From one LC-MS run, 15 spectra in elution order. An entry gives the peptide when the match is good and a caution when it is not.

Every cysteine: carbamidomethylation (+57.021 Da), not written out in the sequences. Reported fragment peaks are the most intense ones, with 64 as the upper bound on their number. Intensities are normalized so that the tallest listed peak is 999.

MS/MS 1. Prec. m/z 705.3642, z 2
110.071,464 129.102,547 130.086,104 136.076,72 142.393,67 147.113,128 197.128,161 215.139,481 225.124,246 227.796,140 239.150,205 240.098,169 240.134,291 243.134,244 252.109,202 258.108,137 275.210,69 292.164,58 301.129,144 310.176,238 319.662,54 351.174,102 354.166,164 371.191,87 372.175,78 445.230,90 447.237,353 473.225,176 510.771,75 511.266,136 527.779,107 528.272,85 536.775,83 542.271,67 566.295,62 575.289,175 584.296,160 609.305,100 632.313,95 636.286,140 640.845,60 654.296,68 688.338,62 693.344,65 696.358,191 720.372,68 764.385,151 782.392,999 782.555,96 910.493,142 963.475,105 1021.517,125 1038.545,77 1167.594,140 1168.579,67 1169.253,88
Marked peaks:
782.392: y6
129.102: y1-H2O
215.139: a2
110.071: Imm-H
447.237: y3
225.124: b2-H2O
243.134: b2
310.176: y2
696.358: p-H2O^2
473.225: int PTHH
575.289: y9-H2O^2
240.098: int EQ-H2O
354.166: b3-H2O
584.296: y4
764.385: y6-H2O
301.129: int HY
910.493: y7
1167.594: y9
636.286: int PTHHY
258.108: int EQ
511.266: y8-NH3^2
147.113: y1
1021.517: y8-NH3
963.475: b8
130.086: y1-NH3
632.313: b10^2
371.191: int LEQ
372.175: b3
1038.545: y8
510.771: y8-H2O^2
136.076: Imm-Y
542.271: b9-NH3^2
640.845: y10^2
292.164: y2-H2O
Likeliest peptide: ELEQKPTHHYK, probability 0.99
Modified residues: none
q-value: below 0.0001
Measured neutral mass: 1408.714 Da

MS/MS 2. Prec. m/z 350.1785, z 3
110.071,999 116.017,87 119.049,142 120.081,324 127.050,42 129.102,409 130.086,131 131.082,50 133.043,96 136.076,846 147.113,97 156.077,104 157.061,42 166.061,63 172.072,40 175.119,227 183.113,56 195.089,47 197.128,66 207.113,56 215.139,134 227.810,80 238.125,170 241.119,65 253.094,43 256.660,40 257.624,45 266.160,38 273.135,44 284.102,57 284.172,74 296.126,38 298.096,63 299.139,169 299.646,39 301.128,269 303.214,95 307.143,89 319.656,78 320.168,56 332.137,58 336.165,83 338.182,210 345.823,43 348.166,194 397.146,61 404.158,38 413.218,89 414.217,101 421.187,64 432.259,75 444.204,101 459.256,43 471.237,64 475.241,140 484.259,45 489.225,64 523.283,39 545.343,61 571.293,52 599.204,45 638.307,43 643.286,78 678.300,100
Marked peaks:
110.071: Imm-H
129.102: y1-H2O
120.081: Imm-F
130.086: y1-NH3
444.204: y3
678.300: y5
147.113: y1
133.043: Imm-C(cam)
284.172: y2
241.119: b2-NH3
266.160: y2-H2O
Likeliest peptide: KEISFCHK, probability 0.98
Modified residues: only the fixed ones
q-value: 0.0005
Measured neutral mass: 1047.514 Da

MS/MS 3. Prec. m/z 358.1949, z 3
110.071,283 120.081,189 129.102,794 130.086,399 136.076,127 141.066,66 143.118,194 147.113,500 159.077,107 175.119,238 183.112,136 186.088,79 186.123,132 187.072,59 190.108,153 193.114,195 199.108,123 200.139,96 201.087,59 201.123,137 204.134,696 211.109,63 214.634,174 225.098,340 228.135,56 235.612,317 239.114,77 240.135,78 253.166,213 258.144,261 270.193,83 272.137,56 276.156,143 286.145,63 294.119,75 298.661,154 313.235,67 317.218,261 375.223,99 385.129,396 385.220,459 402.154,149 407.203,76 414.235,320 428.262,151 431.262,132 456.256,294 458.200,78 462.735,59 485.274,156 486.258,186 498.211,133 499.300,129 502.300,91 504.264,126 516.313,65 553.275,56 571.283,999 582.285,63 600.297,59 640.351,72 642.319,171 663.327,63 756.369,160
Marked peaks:
571.283: b5
129.102: y1-H2O
204.134: y2
147.113: y1
385.220: b3
130.086: y1-NH3
414.235: y4-NH3
456.256: b4
317.218: y3
253.166: b2-NH3
193.114: b3^2
642.319: b6
756.369: b7
485.274: y5-NH3
428.262: a4
186.123: y2-H2O
431.262: y4
159.077: int DA-CO
200.139: int NL-CO
502.300: y5
270.193: b2
186.088: int AN
458.200: int RDAD
286.145: b5^2
600.297: y6-NH3
187.072: int DA
553.275: b5-H2O
272.137: int RD
228.135: int NL
Likeliest peptide: LRDADANLGK, probability 0.99
Modified residues: none
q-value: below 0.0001
Measured neutral mass: 1071.563 Da

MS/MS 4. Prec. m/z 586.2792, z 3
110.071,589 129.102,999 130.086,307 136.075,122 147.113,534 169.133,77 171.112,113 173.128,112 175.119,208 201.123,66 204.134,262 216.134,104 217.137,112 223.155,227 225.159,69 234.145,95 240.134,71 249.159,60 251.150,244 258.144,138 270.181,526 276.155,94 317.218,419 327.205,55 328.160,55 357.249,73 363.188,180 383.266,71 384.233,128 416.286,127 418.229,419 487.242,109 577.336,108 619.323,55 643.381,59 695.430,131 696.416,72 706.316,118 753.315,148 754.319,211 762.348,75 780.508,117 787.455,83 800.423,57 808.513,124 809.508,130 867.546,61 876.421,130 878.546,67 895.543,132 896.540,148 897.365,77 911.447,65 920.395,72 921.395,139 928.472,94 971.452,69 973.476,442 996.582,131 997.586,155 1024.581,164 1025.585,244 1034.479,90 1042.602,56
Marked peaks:
110.071: Imm-H
973.476: y8
175.119: y1
876.421: y7
706.316: y5
487.242: y8^2
216.134: b2
1034.479: b10-NH3
762.348: y13-H2O^2
Likeliest peptide: SKSENHTPGIECLER, probability 0.90
Modified residues: only the fixed ones
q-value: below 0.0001
Measured neutral mass: 1755.816 Da
Apparently also in the isolation window: LNRPLTLSEK [z=2] - y1 147.113, y2 276.155, y3 363.188, b3 384.233, y7 787.455, b9 1024.581

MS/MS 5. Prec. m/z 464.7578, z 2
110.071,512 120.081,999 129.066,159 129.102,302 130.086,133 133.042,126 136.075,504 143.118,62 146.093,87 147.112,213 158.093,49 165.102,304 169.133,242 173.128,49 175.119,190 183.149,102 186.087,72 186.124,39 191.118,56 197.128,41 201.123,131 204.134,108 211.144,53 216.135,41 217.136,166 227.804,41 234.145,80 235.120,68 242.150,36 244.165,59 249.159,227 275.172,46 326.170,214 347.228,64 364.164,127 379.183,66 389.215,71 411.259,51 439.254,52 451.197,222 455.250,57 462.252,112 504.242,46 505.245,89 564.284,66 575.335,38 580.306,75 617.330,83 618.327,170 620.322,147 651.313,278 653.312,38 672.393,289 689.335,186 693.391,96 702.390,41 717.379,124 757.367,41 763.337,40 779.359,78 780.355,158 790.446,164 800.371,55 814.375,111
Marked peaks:
129.102: y1-H2O
672.393: y6
147.112: y1
129.066: b2
130.086: y1-NH3
462.252: y4
234.145: y2
564.284: b6-H2O
347.228: y3
216.135: y2-H2O
575.335: y5
Likeliest peptide: AGQPIDLSK, probability 0.90
Modified residues: none
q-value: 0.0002
Measured neutral mass: 927.501 Da

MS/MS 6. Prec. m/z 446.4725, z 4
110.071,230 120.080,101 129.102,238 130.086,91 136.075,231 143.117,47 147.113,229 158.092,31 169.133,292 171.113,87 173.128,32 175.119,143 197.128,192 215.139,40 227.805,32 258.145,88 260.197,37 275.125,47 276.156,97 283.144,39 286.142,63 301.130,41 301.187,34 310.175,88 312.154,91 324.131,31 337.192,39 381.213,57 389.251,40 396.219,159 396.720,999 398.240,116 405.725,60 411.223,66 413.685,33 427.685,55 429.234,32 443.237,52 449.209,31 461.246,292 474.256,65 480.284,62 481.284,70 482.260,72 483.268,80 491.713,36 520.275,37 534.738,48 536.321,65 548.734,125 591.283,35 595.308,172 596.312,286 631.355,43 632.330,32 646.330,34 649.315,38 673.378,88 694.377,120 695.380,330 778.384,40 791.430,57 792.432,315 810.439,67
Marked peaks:
461.246: y4
136.075: Imm-Y
110.071: Imm-H
175.119: y1
548.734: b10^2
427.685: b7^2
443.237: y4-H2O
491.713: b9^2
158.092: y1-NH3
Likeliest peptide: MEGHYVHAGNILGTQR, probability 0.90
Modified residues: none
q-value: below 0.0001
Measured neutral mass: 1781.861 Da
Apparently also in the isolation window: VPVDVAYK [z=2] - y1 147.113, b2 197.128, y2 310.175, y3 381.213, b4 411.223, y4 480.284, y5 595.308, y6 694.377, y7 791.430

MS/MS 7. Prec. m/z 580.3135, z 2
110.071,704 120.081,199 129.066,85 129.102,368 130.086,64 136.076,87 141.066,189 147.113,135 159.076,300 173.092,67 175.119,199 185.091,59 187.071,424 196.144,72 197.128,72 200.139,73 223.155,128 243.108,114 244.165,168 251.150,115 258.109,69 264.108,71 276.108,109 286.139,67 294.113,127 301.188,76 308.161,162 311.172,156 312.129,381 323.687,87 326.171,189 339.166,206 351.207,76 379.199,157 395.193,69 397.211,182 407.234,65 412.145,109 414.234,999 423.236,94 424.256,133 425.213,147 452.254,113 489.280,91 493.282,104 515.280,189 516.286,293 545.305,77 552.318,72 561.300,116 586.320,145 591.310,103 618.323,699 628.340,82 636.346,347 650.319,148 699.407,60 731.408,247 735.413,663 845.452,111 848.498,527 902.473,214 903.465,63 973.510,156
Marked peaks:
110.071: Imm-H
735.413: y6
848.498: y7
312.129: b3
636.346: y5
175.119: y1
120.081: Imm-F
425.213: b4
493.282: y8^2
489.280: y4
Likeliest peptide: SSHLVFINSR, probability 0.99
Modified residues: none
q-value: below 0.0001
Measured neutral mass: 1158.612 Da

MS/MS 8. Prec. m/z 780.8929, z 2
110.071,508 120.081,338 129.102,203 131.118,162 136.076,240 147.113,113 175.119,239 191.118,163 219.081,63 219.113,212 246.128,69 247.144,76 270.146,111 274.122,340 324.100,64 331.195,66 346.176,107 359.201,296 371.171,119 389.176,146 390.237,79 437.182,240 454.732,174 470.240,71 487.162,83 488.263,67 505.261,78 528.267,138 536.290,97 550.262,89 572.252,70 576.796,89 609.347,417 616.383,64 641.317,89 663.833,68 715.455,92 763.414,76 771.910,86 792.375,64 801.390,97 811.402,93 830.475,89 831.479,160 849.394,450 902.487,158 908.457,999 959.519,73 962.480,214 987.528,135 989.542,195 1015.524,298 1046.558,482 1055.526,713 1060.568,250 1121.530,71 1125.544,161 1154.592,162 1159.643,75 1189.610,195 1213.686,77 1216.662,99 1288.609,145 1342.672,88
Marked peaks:
908.457: y8
1055.526: y9
110.071: Imm-H
609.347: y5
120.081: Imm-F
359.201: y3
175.119: y1
219.113: b2
454.732: y8^2
191.118: a2
1154.592: y10
528.267: y9^2
811.402: y7
550.262: int PSDHI
641.317: b12-H2O^2
1342.672: y12
247.144: int VF
Likeliest peptide: FASTVFPSDHIPSR, probability 0.99
Modified residues: none
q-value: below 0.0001
Measured neutral mass: 1559.771 Da
Apparently also in the isolation window: LCYYIGATDDAATK [z=2] - y1 147.113, b2 274.122, y4 390.237, b3 437.182, y5 505.261, y8 792.375, y9 849.394, y10 962.480, y11 1125.544, y12 1288.609

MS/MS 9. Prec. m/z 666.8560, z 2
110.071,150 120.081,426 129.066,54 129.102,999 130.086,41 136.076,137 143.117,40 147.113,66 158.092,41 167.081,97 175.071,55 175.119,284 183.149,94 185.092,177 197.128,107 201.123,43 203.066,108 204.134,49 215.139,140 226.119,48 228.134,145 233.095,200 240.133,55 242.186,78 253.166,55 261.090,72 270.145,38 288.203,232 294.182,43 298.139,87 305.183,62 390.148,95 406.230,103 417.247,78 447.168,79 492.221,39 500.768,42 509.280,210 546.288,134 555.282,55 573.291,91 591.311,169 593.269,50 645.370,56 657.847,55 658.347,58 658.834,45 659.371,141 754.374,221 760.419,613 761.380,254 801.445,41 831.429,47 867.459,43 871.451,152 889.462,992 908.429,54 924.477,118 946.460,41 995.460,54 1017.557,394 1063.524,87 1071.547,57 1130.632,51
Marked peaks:
889.462: y7
760.419: y6
1017.557: y8
175.119: y1
288.203: y2
509.280: y8^2
871.451: y7-H2O
659.371: y5
215.139: int TI
546.288: y4
203.066: b2
197.128: int TI-H2O
573.291: b5
298.139: b3-H2O
242.186: int LK
417.247: y3
658.347: p-NH3^2
657.847: p-H2O^2
175.071: a2
555.282: b5-H2O
1130.632: y9
201.123: int SL
500.768: y8-NH3^2
158.092: y1-NH3
Likeliest peptide: DSLKETIEELR, probability 0.99
Modified residues: none
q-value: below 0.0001
Measured neutral mass: 1331.697 Da
Apparently also in the isolation window: EMFGLYGQTTGK [z=2] - y1 147.113, y2 204.134, b2 261.090, y3 305.183, y4 406.230, y6 591.311, y7 754.374, y8 867.459, y9 924.477, y10 1071.547

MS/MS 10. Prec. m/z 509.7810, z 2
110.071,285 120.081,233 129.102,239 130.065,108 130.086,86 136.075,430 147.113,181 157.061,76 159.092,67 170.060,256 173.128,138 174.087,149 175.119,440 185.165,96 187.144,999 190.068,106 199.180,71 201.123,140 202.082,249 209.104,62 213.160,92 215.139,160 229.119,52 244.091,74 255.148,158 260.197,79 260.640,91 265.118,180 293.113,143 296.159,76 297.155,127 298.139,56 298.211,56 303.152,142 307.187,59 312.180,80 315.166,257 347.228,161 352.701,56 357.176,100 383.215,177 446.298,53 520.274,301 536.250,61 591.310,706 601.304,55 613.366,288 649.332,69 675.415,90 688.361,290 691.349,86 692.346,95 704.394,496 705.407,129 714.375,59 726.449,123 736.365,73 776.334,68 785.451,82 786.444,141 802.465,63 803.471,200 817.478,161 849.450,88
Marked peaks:
175.119: y1
136.075: Imm-Y
613.366: y5
265.118: a2
293.113: b2
726.449: y6
307.187: y5^2
Likeliest peptide: YELPEVIR, probability 0.90
Modified residues: none
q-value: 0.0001
Measured neutral mass: 1017.547 Da

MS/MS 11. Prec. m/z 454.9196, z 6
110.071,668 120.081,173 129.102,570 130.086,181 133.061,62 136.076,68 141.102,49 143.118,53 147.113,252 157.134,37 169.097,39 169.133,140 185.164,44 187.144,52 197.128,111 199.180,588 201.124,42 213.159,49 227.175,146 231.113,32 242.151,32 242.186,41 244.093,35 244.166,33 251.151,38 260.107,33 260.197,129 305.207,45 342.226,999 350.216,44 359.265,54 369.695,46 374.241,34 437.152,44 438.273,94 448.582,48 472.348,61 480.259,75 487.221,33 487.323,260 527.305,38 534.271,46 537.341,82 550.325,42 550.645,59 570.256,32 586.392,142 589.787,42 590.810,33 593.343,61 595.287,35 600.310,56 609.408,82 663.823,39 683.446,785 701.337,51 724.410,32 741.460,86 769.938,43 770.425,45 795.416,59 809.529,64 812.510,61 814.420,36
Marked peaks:
110.071: Imm-H
199.180: a2
129.102: y1-H2O
147.113: y1
130.086: y1-NH3
227.175: b2
169.133: b3-H2O^2
260.197: y2
609.408: y5
809.529: y7
472.348: y4
359.265: y3
305.207: y5^2
350.216: int VHL
769.938: y14^2
242.186: y2-H2O
Likeliest peptide: ILKDQDTLMQHGIHDGLTVHLVIK, probability 0.90
Modified residues: none
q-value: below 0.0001
Measured neutral mass: 2723.474 Da

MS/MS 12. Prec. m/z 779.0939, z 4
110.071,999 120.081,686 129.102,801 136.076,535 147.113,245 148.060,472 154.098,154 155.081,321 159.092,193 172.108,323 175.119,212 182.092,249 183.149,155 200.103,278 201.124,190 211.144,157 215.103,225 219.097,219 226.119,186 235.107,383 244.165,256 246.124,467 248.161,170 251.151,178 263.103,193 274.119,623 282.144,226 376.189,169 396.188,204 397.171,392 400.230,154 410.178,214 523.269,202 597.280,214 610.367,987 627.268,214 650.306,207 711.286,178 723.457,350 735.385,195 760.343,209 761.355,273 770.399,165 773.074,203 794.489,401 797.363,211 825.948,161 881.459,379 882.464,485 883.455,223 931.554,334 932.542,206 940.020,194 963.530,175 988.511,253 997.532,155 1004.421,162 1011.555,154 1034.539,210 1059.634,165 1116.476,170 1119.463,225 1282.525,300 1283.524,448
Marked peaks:
110.071: Imm-H
120.081: Imm-F
136.076: Imm-Y
148.060: y1
397.171: b4-NH3
172.108: a2
200.103: b2
182.092: b2-H2O
282.144: b3-NH3
219.097: y2
627.268: b11-H2O^2
797.363: y7
650.306: y6
396.188: b4-H2O
1116.476: b10-H2O
376.189: int DFL
Likeliest peptide: QAVDFLCNEGHIYSTVDDDHFKSTDAE, probability 0.60; or something else, probability 0.40
Measured neutral mass: 3112.346 Da

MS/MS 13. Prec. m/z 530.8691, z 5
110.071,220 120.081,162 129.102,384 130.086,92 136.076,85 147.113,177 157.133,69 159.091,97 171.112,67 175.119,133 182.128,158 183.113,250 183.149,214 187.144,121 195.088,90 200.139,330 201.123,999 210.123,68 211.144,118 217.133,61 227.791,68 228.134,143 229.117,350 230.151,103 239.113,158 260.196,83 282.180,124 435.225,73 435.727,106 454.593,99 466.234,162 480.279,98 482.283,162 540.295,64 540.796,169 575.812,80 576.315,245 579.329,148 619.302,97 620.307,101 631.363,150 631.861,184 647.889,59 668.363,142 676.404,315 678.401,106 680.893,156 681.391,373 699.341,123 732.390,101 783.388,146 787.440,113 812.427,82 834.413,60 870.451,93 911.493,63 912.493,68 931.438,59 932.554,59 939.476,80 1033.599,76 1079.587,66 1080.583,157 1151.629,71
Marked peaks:
110.071: Imm-H
482.283: y4
120.081: Imm-F
783.388: y6
668.363: y5
175.119: y1
159.091: Imm-W
939.476: y8
171.112: b2
Likeliest peptide: IGNGGVEEIKGHPFFEGVDWGHIR, probability 0.90
Modified residues: none
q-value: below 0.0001
Measured neutral mass: 2649.309 Da

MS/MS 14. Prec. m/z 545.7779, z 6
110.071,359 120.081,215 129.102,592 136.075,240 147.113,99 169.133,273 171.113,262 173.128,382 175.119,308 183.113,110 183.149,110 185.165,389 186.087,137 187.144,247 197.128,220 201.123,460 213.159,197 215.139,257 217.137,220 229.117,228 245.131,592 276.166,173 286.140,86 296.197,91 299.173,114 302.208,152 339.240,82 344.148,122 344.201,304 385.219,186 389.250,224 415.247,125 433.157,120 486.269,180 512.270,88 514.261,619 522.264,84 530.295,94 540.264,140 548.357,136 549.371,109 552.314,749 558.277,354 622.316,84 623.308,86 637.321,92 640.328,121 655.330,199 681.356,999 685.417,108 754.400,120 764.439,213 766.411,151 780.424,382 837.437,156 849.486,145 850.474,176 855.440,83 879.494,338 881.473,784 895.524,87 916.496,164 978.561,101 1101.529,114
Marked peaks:
514.261: b4
110.071: Imm-H
175.119: y1
120.081: b2-NH3^2
385.219: b3
486.269: a4
548.357: y4
1101.529: y9
685.417: y5
Likeliest peptide: RVEELGDLAQAHIQHLSEAAGEDDHFLIR, probability 0.90
Modified residues: none
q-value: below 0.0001
Measured neutral mass: 3268.624 Da
Apparently also in the isolation window: LTVEDPVTVEYITR [z=3] - b2 215.139, y2 276.166, y3 389.250, y4 552.314, b5 558.277, b6 655.330, y5 681.356, b7 754.400, y6 780.424, b8 855.440, y7 881.473

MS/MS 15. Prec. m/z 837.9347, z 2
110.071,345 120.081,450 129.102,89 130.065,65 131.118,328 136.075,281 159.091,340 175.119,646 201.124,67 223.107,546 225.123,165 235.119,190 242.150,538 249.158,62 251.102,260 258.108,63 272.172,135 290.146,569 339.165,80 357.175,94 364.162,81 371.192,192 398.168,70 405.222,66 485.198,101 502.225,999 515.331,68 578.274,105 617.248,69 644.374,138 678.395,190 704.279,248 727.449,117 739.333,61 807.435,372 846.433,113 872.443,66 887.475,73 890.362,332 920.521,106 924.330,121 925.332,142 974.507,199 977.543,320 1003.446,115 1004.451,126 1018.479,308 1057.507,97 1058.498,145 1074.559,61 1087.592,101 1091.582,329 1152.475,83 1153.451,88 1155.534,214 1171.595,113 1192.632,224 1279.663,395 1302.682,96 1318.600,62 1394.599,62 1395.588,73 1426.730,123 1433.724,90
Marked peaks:
175.119: y1
242.150: b2
974.507: y9
225.123: b2-NH3
727.449: y7
1087.592: y10
1302.682: y12
1433.724: y13
887.475: y8
Likeliest peptide: LQMSQLSCPITALGR, probability 0.99
Modified residues: only the fixed ones
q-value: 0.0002
Measured neutral mass: 1673.855 Da
Apparently also in the isolation window: SYFSTNGIEYNIIR [z=2] - b2 251.102, b3 398.168, y4 515.331, y5 678.395, y6 807.435, y7 920.521, y8 977.543, y9 1091.582, y10 1192.632, y11 1279.663, y12 1426.730

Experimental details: The sample was prepared from Mus musculus. FASP digestion (TCEP reduction, iodoacetamide alkylation, trypsin/LysC), C18 StageTip desalting; nanoLC on 50 cm C18 column, 150 min gradient, Orbitrap Exploris 480, data-dependent HCD acquisition, label-free quantification. The proteins had been digested by trypsin. Instrument: Orbitrap Exploris 480, HCD.